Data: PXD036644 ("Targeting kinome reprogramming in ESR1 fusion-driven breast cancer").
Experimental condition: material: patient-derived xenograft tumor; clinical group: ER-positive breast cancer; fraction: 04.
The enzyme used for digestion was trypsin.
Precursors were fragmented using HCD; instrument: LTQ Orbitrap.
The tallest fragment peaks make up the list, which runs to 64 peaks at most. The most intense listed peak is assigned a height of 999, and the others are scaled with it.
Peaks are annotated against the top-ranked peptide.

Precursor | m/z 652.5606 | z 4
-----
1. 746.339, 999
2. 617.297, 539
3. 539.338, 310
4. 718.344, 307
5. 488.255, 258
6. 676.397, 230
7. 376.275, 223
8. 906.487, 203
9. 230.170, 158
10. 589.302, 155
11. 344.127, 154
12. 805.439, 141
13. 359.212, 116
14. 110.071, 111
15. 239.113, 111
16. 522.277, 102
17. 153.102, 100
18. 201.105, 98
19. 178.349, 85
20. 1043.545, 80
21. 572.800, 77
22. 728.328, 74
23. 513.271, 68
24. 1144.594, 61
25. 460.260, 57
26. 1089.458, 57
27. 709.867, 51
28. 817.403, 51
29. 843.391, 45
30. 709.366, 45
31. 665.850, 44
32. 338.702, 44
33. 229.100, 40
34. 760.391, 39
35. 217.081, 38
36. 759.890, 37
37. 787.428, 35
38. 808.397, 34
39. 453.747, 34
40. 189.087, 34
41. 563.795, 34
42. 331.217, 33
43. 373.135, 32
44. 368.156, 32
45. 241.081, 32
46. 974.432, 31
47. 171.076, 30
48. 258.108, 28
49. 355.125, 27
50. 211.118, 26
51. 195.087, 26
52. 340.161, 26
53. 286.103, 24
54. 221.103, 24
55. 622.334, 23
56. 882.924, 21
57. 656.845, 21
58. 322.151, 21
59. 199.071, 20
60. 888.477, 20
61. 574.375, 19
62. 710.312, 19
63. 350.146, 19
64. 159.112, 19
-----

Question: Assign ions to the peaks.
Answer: 376.28 -> y1, 539.34 -> y2, 676.40 -> y3, 338.70 -> y3++, 805.44 -> y4, 906.49 -> y5, 453.75 -> y5++, 1043.55 -> y6, 522.28 -> y6++, 1144.59 -> y7, 572.80 -> y7++, 622.33 -> y8++, 665.85 -> y9++, 709.37 -> y10++, 759.89 -> y11++, 817.40 -> y12++, 882.92 -> y13++, 359.21 -> b1, 488.26 -> b2, 617.30 -> b3, 746.34 -> b4, 843.39 -> b5, 974.43 -> b6, 1089.46 -> b7, 787.43 -> y4-H2O, 888.48 -> y5-H2O, 513.27 -> y6-H2O++, 563.80 -> y7-H2O++, 656.85 -> y9-H2O++, 808.40 -> y12-H2O++, 728.33 -> b4-H2O, 331.22 -> a1, 460.26 -> a2, 589.30 -> a3, 718.34 -> a4, 171.08 -> int(TS-H2O), 189.09 -> int(TS), 199.07 -> int(DT-H2O), 201.11 -> int(PM-CO), 211.12 -> int(TH-CO), 217.08 -> int(DT), 221.10 -> int(TH-H2O), 229.10 -> int(PM), 239.11 -> int(TH), 322.15 -> int(THT-H2O), 340.16 -> int(THT), 344.13 -> int(PMD), 350.15 -> int(HTE-H2O), 368.16 -> int(HTE), 110.07 -> immonium H, 230.17 -> whole tag, 709.87 -> y10++ M+1, 760.39 -> y11++ M+1

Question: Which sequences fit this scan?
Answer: (tmt)-EEEEPMDTSSVTHTEHYK(tmt) - 0.99

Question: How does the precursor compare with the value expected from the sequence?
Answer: Theoretical m/z 652.5626; mass error -3.0 ppm.